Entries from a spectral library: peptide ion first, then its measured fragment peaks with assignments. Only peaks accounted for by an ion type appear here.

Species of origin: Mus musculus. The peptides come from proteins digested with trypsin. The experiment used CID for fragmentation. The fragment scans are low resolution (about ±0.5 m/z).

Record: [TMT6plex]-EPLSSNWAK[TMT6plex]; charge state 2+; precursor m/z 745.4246
331.26	137	a1
359.30	410	b1
376.35	215	y1
447.34	130	y2
566.30	128	y8^2+
569.27	67	b3
633.39	87	y3
656.43	71	b4
730.45	64	y4-NH3
736.84	302	parent-H2O^2+
834.47	80	y5
857.64	82	b6
921.51	157	y6
1043.49	68	b7
1114.61	181	b8
1131.77	999	y8
Match probability: 0.99

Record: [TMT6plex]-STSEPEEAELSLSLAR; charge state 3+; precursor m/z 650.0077
246.17	145	y2
359.25	276	y3
446.30	610	y4
530.80	398	b8^2+
559.25	303	y5
595.28	629	b9^2+
628.25	204	y6-H2O
629.29	257	y6-NH3
630.24	138	y6-NH3 isotope
634.09	283	b4
644.04	242	parent-H2O^3+
646.22	300	y6
686.33	340	b11-H2O^2+
695.76	226	b11^2+
731.09	120	b5
742.88	999	b12-H2O^2+
751.86	140	b12^2+
795.38	839	b13^2+
842.98	704	b14-H2O^2+
887.29	356	b15^2+
Match probability: 0.99